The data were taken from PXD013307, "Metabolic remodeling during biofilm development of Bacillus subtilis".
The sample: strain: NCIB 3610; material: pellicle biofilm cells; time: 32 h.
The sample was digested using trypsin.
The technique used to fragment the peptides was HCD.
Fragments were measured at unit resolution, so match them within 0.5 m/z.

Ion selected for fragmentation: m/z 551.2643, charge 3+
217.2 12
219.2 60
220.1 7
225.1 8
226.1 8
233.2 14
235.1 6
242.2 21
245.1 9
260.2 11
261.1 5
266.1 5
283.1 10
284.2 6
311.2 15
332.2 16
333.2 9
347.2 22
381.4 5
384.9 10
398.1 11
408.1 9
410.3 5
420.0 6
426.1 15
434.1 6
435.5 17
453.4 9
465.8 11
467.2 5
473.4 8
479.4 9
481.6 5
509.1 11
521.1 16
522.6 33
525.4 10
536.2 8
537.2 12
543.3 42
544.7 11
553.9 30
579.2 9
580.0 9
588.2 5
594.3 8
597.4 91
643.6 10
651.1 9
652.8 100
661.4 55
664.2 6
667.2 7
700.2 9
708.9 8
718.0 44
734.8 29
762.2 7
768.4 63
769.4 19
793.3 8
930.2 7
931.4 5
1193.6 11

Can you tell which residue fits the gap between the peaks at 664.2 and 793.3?
Gap 129.1: glutamate (E), residue mass 129.0.

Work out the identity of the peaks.
434.1 y3+ +TWK; 664.2 y5+ +TE; 793.3 y6+ +E; 930.2 y7+ +H; 465.8 y7++; 311.2 y7+++; 579.2 y9++ +VQ; 734.8 y11++ +FY; 522.6 y12+++ +P; 332.2 b3+ +SPF; 594.3 b5+ +YV; 536.2 b9-H2O++; 467.2 a4+

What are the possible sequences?
#1 SPFYVQHETETWK, probability 99%